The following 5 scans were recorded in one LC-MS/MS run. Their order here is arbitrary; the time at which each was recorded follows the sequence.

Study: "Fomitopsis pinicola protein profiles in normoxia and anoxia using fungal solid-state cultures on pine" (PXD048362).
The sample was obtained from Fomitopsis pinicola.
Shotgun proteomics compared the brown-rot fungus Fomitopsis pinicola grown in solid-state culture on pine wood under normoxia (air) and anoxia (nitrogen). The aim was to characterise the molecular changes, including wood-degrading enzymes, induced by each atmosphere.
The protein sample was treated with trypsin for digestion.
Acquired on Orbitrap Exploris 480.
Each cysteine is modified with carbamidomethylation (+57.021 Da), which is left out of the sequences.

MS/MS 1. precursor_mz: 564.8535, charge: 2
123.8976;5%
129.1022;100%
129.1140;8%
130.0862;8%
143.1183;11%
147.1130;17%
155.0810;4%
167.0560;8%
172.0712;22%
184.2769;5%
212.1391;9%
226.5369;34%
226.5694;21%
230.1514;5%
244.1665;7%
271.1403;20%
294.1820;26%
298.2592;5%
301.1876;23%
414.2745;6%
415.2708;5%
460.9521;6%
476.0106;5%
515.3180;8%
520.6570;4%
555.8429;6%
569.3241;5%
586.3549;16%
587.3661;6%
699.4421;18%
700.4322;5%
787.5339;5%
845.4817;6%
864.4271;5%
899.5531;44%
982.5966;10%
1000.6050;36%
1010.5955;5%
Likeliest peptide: KTSIIATIGPK
Confidence: near certain, 99%
Other candidates: none found
Fragment annotation:
123.8976;5% "n/a"
129.1022;100% "y1-H2O"
129.1140;8% "n/a"
130.0862;8% "y1-NH3"
143.1183;11% "n/a"
147.1130;17% "y1"
155.0810;4% "internal-GP"
167.0560;8% "n/a"
172.0712;22% "n/a"
184.2769;5% "n/a"
212.1391;9% "b2-H2O"
226.5369;34% "n/a"
226.5694;21% "n/a"
230.1514;5% "b2"
244.1665;7% "y2"
271.1403;20% "n/a"
294.1820;26% "n/a"
298.2592;5% "n/a"
301.1876;23% "y3"
414.2745;6% "y4"
415.2708;5% "n/a"
460.9521;6% "n/a"
476.0106;5% "n/a"
515.3180;8% "y5"
520.6570;4% "n/a"
555.8429;6% "prec-H2O++"
569.3241;5% "y6-NH3"
586.3549;16% "y6"
587.3661;6% "n/a"
699.4421;18% "y7"
700.4322;5% "n/a"
787.5339;5% "n/a"
845.4817;6% "n/a"
864.4271;5% "n/a"
899.5531;44% "y9"
982.5966;10% "b10"
1000.6050;36% "y10"
1010.5955;5% "n/a"
Eluted at 28.5 min

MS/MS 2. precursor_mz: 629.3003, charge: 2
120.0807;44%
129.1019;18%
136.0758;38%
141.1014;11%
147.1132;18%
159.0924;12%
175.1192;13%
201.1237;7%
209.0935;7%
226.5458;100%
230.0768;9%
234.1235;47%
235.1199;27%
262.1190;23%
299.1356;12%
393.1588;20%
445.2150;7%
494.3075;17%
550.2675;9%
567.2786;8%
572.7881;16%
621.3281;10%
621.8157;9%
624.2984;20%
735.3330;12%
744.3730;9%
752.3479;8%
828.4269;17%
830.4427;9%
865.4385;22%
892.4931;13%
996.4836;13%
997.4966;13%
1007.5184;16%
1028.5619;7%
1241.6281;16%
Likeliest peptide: NFMIQGGDFTK
Confidence: near certain, 99%
Other candidates: none found
Fragment annotation:
120.0807;44% "immonium F"
129.1019;18% "y1-H2O"
136.0758;38% "n/a"
141.1014;11% "n/a"
147.1132;18% "y1"
159.0924;12% "n/a"
175.1192;13% "n/a"
201.1237;7% "n/a"
209.0935;7% "n/a"
226.5458;100% "n/a"
230.0768;9% "internal-GGD"
234.1235;47% "a2"
235.1199;27% "n/a"
262.1190;23% "b2"
299.1356;12% "n/a"
393.1588;20% "b3"
445.2150;7% "n/a"
494.3075;17% "n/a"
550.2675;9% "n/a"
567.2786;8% "y5"
572.7881;16% "n/a"
621.3281;10% "n/a"
621.8157;9% "n/a"
624.2984;20% "y6"
735.3330;12% "y7-NH3"
744.3730;9% "n/a"
752.3479;8% "n/a"
828.4269;17% "n/a"
830.4427;9% "n/a"
865.4385;22% "y8"
892.4931;13% "n/a"
996.4836;13% "y9"
997.4966;13% "n/a"
1007.5184;16% "n/a"
1028.5619;7% "n/a"
1241.6281;16% "n/a"
Eluted at 58.3 min

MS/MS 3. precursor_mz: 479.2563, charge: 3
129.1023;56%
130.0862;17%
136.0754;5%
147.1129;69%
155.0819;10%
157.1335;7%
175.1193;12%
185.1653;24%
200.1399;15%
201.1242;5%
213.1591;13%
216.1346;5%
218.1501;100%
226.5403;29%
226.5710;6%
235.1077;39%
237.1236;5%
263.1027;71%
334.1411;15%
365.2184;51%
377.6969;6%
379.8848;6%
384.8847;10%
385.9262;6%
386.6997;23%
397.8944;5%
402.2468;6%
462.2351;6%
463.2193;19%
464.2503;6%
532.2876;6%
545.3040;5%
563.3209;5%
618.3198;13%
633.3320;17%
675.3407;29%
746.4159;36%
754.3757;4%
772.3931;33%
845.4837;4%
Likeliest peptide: SKFTVTPGSEQVR
Confidence: near certain, 99%
Other candidates: none found
Fragment annotation:
129.1023;56% "n/a"
130.0862;17% "n/a"
136.0754;5% "n/a"
147.1129;69% "n/a"
155.0819;10% "n/a"
157.1335;7% "n/a"
175.1193;12% "y1"
185.1653;24% "n/a"
200.1399;15% "n/a"
201.1242;5% "n/a"
213.1591;13% "n/a"
216.1346;5% "b2"
218.1501;100% "n/a"
226.5403;29% "n/a"
226.5710;6% "n/a"
235.1077;39% "n/a"
237.1236;5% "n/a"
263.1027;71% "n/a"
334.1411;15% "n/a"
365.2184;51% "n/a"
377.6969;6% "y7-H2O++"
379.8848;6% "n/a"
384.8847;10% "n/a"
385.9262;6% "n/a"
386.6997;23% "y7++"
397.8944;5% "n/a"
402.2468;6% "y3"
462.2351;6% "n/a"
463.2193;19% "n/a"
464.2503;6% "b4"
532.2876;6% "n/a"
545.3040;5% "b5-H2O"
563.3209;5% "b5"
618.3198;13% "y5"
633.3320;17% "n/a"
675.3407;29% "y6"
746.4159;36% "n/a"
754.3757;4% "y7-H2O"
772.3931;33% "y7"
845.4837;4% "n/a"
Eluted at 23.3 min

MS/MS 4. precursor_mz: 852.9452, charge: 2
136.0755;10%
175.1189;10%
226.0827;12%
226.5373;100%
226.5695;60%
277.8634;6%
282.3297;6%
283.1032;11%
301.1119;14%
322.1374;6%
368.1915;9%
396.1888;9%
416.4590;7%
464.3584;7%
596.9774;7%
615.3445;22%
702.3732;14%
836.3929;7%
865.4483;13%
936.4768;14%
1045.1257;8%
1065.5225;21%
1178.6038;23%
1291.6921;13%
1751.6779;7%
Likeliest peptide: ENGLLLEAYSPLGSNK
Confidence: near certain, 99%
Other candidates: none found
Fragment annotation:
136.0755;10% "immonium Y"
175.1189;10% "n/a"
226.0827;12% "b2-H2O"
226.5373;100% "n/a"
226.5695;60% "n/a"
277.8634;6% "n/a"
282.3297;6% "n/a"
283.1032;11% "b3-H2O"
301.1119;14% "b3"
322.1374;6% "internal-AYS"
368.1915;9% "n/a"
396.1888;9% "b4-H2O"
416.4590;7% "n/a"
464.3584;7% "n/a"
596.9774;7% "n/a"
615.3445;22% "y6"
702.3732;14% "y7"
836.3929;7% "n/a"
865.4483;13% "y8"
936.4768;14% "y9"
1045.1257;8% "n/a"
1065.5225;21% "y10"
1178.6038;23% "y11"
1291.6921;13% "y12"
1751.6779;7% "n/a"
Eluted at 78.2 min

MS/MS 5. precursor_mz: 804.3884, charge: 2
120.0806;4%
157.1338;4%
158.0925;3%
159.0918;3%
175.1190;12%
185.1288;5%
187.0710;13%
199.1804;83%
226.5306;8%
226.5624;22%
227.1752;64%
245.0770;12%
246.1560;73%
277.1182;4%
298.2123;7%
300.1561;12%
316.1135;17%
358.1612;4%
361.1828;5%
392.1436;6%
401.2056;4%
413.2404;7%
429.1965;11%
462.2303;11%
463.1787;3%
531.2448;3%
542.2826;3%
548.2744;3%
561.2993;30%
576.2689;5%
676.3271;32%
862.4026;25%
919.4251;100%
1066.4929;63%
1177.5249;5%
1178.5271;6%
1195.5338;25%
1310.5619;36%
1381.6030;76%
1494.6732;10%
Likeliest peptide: ILADEFGWDVTDAR
Confidence: near certain, 99%
Other candidates: none found
Fragment annotation:
120.0806;4% "immonium F"
157.1338;4% "internal-LA-CO"
158.0925;3% "y1-NH3"
159.0918;3% "immonium W"
175.1190;12% "y1"
185.1288;5% "internal-LA"
187.0710;13% "internal-AD"
199.1804;83% "a2"
226.5306;8% "n/a"
226.5624;22% "n/a"
227.1752;64% "b2"
245.0770;12% "internal-DE"
246.1560;73% "y2"
277.1182;4% "internal-EF"
298.2123;7% "b3"
300.1561;12% "internal-LAD"
316.1135;17% "internal-ADE"
358.1612;4% "n/a"
361.1828;5% "y3"
392.1436;6% "internal-DEF"
401.2056;4% "n/a"
413.2404;7% "b4"
429.1965;11% "internal-LADE"
462.2303;11% "y4"
463.1787;3% "internal-ADEF"
531.2448;3% "n/a"
542.2826;3% "b5"
548.2744;3% "n/a"
561.2993;30% "y5"
576.2689;5% "n/a"
676.3271;32% "y6"
862.4026;25% "y7"
919.4251;100% "y8"
1066.4929;63% "y9"
1177.5249;5% "y10-H2O"
1178.5271;6% "y10-H2O iso1"
1195.5338;25% "y10"
1310.5619;36% "y11"
1381.6030;76% "y12"
1494.6732;10% "y13"
Eluted at 82.7 min